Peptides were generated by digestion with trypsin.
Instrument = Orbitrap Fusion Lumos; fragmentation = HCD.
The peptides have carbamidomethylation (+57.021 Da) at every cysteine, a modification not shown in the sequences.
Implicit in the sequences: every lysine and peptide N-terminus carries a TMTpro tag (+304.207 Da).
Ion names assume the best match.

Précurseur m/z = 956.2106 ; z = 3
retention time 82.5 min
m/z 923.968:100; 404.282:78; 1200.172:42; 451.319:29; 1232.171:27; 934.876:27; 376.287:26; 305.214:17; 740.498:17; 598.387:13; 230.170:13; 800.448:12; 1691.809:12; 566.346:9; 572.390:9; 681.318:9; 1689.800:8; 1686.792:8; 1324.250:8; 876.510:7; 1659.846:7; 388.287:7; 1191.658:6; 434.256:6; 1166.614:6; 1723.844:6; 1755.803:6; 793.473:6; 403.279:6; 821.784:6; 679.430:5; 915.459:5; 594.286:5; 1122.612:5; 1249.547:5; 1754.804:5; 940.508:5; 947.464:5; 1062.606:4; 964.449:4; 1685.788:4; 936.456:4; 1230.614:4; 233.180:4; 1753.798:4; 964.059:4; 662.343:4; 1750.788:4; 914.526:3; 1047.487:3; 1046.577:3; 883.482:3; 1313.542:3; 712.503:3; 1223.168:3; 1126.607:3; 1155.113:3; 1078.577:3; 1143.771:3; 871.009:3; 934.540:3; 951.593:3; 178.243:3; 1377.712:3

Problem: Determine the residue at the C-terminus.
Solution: Residue: lysine (K).

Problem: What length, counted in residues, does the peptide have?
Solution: Peptide length = 18 residues.

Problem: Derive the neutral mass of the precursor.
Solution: Multiplying (m/z − 1.00728) by 3 gives a neutral mass of 2865.610 Da.

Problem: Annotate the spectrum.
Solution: {"404.28": "b1", "1200.17": "y17-CH4SO(2+)", "451.32": "y1", "1232.17": "y17(2+)", "934.88": "parent-CH4SO(3+)", "376.29": "a1", "305.21": "tag ion", "740.50": "PPIK internal", "598.39": "b3", "566.35": "y2", "572.39": "b5(2+)", "876.51": "y5-CH4SO", "1659.85": "y13-CH4SO", "1191.66": "y8-CH4SO", "1723.84": "y13", "793.47": "y4", "821.78": "y17(3+)", "679.43": "y3", "940.51": "y5", "1062.61": "y7-CH4SO", "964.06": "b13(2+)", "914.53": "b12(2+)", "1046.58": "y14-CH4SO(2+)", "1223.17": "y17-H2O(2+)", "1126.61": "y7", "1078.58": "y14(2+)", "1143.77": "b5", "871.01": "b11(2+)", "951.59": "PPIKPN internal", "1377.71": "y10-CH4SO"}

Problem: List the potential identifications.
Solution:
1. VPPIKPNAGEESVM(+15.99)NLDK | firm
Likely co-fragmented peptide: ECSPWM(+15.99)SDFK, charge 2, m/z 955.97; its peaks: b2 594.29, b3 681.32, y4 800.45, b5 964.45, y7 1230.61, b8 1313.54